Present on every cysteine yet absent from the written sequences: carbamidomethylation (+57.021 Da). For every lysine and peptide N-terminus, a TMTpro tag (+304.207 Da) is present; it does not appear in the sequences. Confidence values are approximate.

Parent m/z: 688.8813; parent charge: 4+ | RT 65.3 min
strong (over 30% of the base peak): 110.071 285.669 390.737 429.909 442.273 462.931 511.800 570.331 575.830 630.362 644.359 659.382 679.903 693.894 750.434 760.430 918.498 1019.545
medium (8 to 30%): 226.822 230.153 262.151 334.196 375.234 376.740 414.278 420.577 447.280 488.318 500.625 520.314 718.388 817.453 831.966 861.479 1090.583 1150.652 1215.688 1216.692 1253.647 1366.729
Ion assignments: 262.151 -> y2 +SR; 375.234 -> y3 +I; 488.318 -> y4 +L; 659.382 -> y6 +GN; 760.430 -> y7 +T; 861.479 -> y8 +T; 918.498 -> y9 +G; 1019.545 -> y10 +T; 1090.583 -> y11 +A; 1253.647 -> y12 +Y; 1366.729 -> y13 +L; 442.273 -> b1 +H; 570.331 -> b2 +Q; 285.669 -> b2^2+; 334.196 -> b3^2+ +P; 390.737 -> b4^2+ +L; 447.280 -> b5^2+ +L; 511.800 -> b6^2+ +E; 1150.652 -> b7 +Q; 575.830 -> b7^2+; 644.359 -> b8^2+ +H; 429.909 -> b8^3+; 693.894 -> b9^2+ +V; 462.931 -> b9^3+; 750.434 -> b10^2+ +L; 500.625 -> b10^3+; 831.966 -> b11^2+ +Y; 414.278 -> a1; 718.388 -> internal-PLLEQH; 110.071 -> imm(H)
First choice: HQPLLEQHVLYATGTTGNLISR (confidence 99%)
Mods: only the fixed ones
Molecular formula: C116[13C]7H199N33[15N]2O36
Theoretical neutral mass: 2751.4993 Da
Cleavages seen: 19 of 21
Measured neutral mass: 2751.496 Da

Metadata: For digestion, trypsin was used. Instrument used: Orbitrap Fusion Lumos.